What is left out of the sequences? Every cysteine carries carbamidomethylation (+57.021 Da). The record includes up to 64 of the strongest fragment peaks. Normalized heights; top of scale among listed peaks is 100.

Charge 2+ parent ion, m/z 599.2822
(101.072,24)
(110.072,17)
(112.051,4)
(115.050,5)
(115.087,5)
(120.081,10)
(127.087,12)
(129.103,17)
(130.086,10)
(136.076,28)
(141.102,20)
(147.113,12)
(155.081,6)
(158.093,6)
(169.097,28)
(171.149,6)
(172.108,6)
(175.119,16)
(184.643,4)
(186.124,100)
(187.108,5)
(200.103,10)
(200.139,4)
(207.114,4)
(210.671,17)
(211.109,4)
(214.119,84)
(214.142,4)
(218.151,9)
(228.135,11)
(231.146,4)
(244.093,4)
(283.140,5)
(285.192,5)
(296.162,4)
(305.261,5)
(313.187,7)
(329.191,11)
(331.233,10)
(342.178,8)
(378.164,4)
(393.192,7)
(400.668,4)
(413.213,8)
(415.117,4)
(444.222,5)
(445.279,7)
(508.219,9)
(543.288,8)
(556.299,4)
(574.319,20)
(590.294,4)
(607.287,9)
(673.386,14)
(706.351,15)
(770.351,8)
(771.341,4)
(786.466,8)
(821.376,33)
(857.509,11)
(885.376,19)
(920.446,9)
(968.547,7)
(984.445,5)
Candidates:
1. GGVVDYVDAM[Oxidation]R - 99%
Modifications: oxidation on M10 | Share of listed intensity explained: 51% | Protein match: DNA-directed RNA polymerase subunit beta (rpoB, Q0K606) | Protein positions: 727-737 | Organism: Cupriavidus necator | Precursor neutral mass: 1196.550 Da
Fragment assignments: 175.119 y1 | 393.192 y3 | 508.219 y4 | 607.287 y5 | 770.351 y6 | 885.376 y7 | 984.445 y8 | 115.050 b2 | 214.119 b3 | 313.187 b4 | 158.093 y1-NH3 | 329.191 y3-CH4SO | 444.222 y4-CH4SO | 543.288 y5-CH4SO | 706.351 y6-CH4SO | 821.376 y7-CH4SO | 920.446 y8-CH4SO | 186.124 a3 | 285.192 a4 | 378.164 internal-VDY | 136.076 imm Y

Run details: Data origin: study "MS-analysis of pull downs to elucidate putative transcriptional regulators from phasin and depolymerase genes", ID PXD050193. Material from Cupriavidus necator H16 was analysed. Experimental condition: strain: Re2058/pCB113 (derived from H16); material: promoter pull-down eluate from crude protein extract; medium: mineral salts medium with canola oil and urea; treatment: promoter DNA pull-down. Proteins were cut into peptides with trypsin. Acquisition was done on Q Exactive HF. These are deconvoluted peaks, so an ion of higher charge, the precursor included, can appear at its 1+ m/z.